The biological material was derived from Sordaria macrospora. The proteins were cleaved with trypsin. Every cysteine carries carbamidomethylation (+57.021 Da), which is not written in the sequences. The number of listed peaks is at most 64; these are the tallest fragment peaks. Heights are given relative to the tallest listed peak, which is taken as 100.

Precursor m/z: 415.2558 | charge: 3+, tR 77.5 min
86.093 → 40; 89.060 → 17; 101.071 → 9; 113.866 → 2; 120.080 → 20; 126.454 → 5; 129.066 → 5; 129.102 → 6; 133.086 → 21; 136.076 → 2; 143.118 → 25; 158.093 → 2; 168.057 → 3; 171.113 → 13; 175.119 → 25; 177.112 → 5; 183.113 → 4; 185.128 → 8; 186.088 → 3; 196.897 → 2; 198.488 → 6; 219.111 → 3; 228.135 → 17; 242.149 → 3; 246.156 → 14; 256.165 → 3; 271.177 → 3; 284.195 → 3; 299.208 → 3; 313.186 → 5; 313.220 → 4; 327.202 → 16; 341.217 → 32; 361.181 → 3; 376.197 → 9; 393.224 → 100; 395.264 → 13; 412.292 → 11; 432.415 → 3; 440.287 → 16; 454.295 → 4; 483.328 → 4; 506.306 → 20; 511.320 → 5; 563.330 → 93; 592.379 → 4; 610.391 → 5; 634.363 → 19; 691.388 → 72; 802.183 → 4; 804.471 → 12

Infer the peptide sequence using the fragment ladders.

Precursor (3+) at m/z 415.2558: neutral mass 1242.746 Da.

The y ladder begins at 19.018 (water plus a proton) and is read from the C-terminus:
y1 175.119: +156.101 = R
y2 246.156: +71.037 = A
y3 393.224: +147.068 = F
y4 506.306: +113.082 = L/I
y5 563.330: +57.024 = G
y6 634.363: +71.033 = A
y7 691.388: +57.025 = G
y8 804.471: +113.083 = L/I
From the final y ion to the full peptide (MH+): 439.28 = an unread stretch

b ions, from the N-terminus, starting at a proton (1.007):
b? 256.165: +255.158 = a gap that fits R + V (order open)
b? 327.202: +71.037 = A
b? 440.287: +113.085 = L/I
b? 610.391: +170.104 = a gap that fits A + V, or G + L/I (order open)

Together the steps give <255.158>ALLGAGLFAR, with each open stretch written as its mass. Any L could be I.

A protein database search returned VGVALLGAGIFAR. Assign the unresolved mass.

- VGV: calculated 255.158, observed 255.158
The peptide's calculated mass is 1242.745 Da.

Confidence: 0.99
Annotation:
mz,ion
175.119,y1
246.156,y2
393.224,y3
506.306,y4
563.330,y5
634.363,y6
691.388,y7
804.471,y8
256.165,b3
327.202,b4
440.287,b5
610.391,b7
158.093,y1-NH3
376.197,y3-NH3
592.379,b7-H2O
129.102,a2
299.208,a4
412.292,a5
101.071,int. GA-CO
129.066,int. GA
143.118,int. VA-CO
171.113,int. VA
185.128,int. AL
186.088,int. GAG
219.111,int. FA
228.135,int. GVA
242.149,int. LGA
284.195,int. VAL
341.217,int. GVAL
120.080,immonium F